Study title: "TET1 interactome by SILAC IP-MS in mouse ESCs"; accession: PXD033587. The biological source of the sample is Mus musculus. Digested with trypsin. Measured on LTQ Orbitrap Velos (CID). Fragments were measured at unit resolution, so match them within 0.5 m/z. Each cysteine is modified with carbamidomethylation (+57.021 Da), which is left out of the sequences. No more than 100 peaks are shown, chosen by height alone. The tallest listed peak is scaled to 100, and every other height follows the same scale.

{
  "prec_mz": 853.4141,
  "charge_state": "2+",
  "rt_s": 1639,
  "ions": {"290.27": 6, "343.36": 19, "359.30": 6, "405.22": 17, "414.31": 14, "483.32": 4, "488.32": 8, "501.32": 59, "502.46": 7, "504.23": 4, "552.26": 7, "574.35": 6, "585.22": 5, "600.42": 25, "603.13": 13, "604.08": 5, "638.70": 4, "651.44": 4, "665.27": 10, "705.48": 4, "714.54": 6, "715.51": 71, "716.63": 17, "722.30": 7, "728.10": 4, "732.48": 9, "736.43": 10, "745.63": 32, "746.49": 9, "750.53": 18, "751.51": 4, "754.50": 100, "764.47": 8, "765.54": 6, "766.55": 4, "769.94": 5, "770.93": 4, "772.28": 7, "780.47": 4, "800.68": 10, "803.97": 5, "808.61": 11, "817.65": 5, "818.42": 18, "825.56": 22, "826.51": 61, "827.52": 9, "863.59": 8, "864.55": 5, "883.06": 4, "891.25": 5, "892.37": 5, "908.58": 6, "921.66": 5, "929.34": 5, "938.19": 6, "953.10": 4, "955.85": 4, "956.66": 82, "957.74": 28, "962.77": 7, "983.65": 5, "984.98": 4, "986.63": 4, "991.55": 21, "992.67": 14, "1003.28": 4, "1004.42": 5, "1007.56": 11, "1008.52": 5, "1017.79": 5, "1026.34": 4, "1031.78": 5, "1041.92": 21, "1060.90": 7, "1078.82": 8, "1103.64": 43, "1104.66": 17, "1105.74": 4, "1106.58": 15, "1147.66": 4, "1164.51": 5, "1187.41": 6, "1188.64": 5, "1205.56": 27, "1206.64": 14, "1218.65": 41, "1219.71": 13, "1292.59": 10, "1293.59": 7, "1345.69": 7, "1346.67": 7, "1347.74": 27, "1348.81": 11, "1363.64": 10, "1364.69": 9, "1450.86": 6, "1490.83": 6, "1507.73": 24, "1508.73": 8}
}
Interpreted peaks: 754.50 y13 2+, 956.66 y9, 715.51 y7, 826.51 y8-NH3, 501.32 y5, 1103.64 y10, 1218.65 y11, 745.63 y13-H2O 2+, 957.74 y9 13C, 1347.74 y12, 1205.56 b10, 600.42 y6, 1507.73 y13, 825.56 y8-H2O, 991.55 b8, 343.36 y3, 750.53 b6, 716.63 y7 13C, 1104.66 y10 13C, 1106.58 b9, 992.67 b8 13C, 414.31 y4, 1206.64 b10 13C, 1219.71 y11 13C, 1348.81 y12 13C, 1292.59 b11, 1363.64 b12, 827.52 y8-NH3 13C, 732.48 b6-H2O, 1364.69 b12 13C, 863.59 b7, 488.32 b4, 1508.73 y13 13C, 722.30 a6, 1345.69 b12-H2O, 1293.59 b11 13C, 502.46 y5 13C, 359.30 b3, 1450.86 b13, 1490.83 y13-NH3, 864.55 b7 13C, 585.22 b5-H2O, 803.97 y14 2+, 751.51 b6 13C, 483.32 y5-H2O
Assignment: VVCEDFLQDVSASTK[+8.0142] (0.99)
Error: +1.0 ppm | Cleavages seen: 13 of 14 | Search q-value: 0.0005 | Source protein: Poly [ADP-ribose] polymerase (Parp1, Q921K2) | Protein's organism: Mus musculus | Neutral mass: 1704.814 Da | Residues the ladder does not order: T14-K15